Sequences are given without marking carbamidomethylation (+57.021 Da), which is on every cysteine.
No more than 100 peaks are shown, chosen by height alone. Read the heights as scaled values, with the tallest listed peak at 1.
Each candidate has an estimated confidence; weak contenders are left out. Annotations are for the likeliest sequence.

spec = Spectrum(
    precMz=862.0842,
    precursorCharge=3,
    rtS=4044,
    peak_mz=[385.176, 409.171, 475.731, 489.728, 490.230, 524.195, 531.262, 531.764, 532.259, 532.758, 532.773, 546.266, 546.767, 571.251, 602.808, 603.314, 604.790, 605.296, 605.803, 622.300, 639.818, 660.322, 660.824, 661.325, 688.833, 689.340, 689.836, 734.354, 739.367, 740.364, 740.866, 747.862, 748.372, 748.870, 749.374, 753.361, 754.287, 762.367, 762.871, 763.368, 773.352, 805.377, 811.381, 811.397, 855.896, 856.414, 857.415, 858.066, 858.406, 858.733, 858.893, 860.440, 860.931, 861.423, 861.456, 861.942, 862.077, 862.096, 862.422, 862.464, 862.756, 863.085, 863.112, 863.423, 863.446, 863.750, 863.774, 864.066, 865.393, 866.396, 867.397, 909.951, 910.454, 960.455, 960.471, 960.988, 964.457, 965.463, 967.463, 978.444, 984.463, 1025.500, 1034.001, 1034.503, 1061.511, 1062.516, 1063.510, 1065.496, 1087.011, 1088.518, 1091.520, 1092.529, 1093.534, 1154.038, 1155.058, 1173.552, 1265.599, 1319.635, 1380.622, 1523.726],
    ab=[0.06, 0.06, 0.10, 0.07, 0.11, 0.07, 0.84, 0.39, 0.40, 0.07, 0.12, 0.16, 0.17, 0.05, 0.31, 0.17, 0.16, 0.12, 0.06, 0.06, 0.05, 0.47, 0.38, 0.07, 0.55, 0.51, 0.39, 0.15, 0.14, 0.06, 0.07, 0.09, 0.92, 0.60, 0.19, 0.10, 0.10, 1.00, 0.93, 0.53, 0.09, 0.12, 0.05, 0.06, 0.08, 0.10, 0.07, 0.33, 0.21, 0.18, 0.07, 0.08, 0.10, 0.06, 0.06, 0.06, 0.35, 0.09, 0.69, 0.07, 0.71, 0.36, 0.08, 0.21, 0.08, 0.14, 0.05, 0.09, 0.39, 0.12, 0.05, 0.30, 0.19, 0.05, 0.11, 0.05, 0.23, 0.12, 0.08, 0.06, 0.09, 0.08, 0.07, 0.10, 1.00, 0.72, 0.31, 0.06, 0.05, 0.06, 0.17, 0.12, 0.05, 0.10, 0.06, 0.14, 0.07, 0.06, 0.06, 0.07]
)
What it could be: unidentified
Neutral mass: 2583.231 Da

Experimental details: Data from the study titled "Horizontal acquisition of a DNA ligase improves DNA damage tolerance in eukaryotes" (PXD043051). The specimen is from Adineta vaga. The sample: material: whole animal soluble protein extract. Digestion protease: trypsin. Measurements were performed with timsTOF Pro as the instrument.